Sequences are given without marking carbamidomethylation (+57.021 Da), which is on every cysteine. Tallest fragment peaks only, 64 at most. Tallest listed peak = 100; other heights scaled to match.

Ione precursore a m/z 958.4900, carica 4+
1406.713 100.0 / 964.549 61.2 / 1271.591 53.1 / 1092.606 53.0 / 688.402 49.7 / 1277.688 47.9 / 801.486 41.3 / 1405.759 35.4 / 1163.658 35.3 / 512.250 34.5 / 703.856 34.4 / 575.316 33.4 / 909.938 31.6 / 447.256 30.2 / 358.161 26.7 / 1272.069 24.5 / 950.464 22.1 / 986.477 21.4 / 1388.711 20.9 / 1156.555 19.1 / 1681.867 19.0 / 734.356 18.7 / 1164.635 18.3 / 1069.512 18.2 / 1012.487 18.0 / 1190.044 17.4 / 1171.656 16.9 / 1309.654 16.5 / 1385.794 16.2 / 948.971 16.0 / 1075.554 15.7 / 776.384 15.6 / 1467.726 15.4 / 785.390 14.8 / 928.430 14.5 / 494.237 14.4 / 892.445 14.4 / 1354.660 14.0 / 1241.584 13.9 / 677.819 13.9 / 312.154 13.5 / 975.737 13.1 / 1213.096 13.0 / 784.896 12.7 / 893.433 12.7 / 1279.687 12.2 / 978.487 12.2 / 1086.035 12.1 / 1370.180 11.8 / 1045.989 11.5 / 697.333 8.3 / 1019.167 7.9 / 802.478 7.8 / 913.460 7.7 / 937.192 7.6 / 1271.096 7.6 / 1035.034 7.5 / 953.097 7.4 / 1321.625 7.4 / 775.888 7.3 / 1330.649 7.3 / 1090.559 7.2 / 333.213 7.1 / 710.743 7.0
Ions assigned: 1406.713 = y(12), 964.549 = y(8), 1092.606 = y(9), 688.402 = y(6), 1277.688 = y(11), 801.486 = y(7), 1163.658 = y(10), 703.856 = y(12)^2, 575.316 = y(5), 447.256 = y(4), 358.161 = b(3), 1388.711 = y(12)-18, 1156.555 = b(21)^2, 1681.867 = b(15), 734.356 = b(13)^2, 1075.554 = y(19)^2, 776.384 = b(14)-17^2, 1467.726 = b(13), 1354.660 = b(12), 1241.584 = b(11), 677.819 = b(12)^2, 1213.096 = b(22)^2, 784.896 = b(14)^2, 1370.180 = b(25)^2, 697.333 = b(6), 1035.034 = b(19)^2, 775.888 = b(14)-18^2, 333.213 = y(3)
Shortlist: {"IDEPLEGSEDRIITITGTQDQIQ[Deamidated]NAQYLLQNSVK": 0.40, "IDEPLEGSEDRIITITGTQDQ[Deamidated]IQNAQYLLQNSVK": 0.25, "IDEPLEGSEDRIITITGTQDQIQNAQYLLQNSVK with an M+1 precursor": 0.15, "IDEPLEGSEDRIITITGTQ[Deamidated]DQIQNAQYLLQNSVK": 0.15}
Source protein: Heterogeneous nuclear ribonucleoprotein K (HNRNPK, P61978); Protein positions: 423-456; Organism: Homo sapiens

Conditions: The sample was sourced from Homo sapiens. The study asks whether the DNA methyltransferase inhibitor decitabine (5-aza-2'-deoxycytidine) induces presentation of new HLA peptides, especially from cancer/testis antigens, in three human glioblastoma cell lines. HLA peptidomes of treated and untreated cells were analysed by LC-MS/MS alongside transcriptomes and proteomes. Sample conditions: material: glioblastoma cell line cells. MS/MS fragmentation: HCD.